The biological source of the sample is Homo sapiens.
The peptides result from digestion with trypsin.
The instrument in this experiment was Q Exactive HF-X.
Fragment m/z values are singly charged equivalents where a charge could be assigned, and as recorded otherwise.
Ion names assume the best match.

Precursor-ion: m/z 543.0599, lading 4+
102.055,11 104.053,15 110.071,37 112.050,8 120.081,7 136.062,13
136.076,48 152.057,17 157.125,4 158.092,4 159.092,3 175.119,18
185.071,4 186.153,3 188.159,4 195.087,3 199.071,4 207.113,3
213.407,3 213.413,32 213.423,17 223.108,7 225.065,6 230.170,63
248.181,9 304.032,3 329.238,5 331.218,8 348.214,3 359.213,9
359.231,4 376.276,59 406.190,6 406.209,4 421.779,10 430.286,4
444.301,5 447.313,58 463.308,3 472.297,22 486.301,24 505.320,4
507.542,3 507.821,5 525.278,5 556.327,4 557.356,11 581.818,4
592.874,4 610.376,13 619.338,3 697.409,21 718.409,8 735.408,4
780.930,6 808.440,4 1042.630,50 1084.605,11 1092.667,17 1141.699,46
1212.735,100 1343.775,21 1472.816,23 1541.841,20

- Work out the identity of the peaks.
  376.276 → y1
447.313 → y2
610.376 → y3
697.409 → y4
331.218 → b1
421.779 → b4(2+)
486.301 → b5(2+)
1042.630 → b6
1141.699 → b7
1212.735 → b8
1343.775 → b9
1472.816 → b10
430.286 → y2-NH3
808.440 → y5-H2O
1541.841 → b11-H2O
102.055 → Imm-E
104.053 → Imm-M
136.076 → Imm-Y
230.170 → intact tag

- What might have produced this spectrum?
  (+229.16)-TPGK(+229.16)EAVAMESYAK(+229.16)
Estimated probability: 99%

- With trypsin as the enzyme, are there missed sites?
  1, after K4.

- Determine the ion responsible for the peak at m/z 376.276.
  The annotation at m/z 376.276 is y1, which stands for the last residue (K), charge 1+.

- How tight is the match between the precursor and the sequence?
  Taking 543.0603 as the calculated m/z, the error equals -0.7 ppm.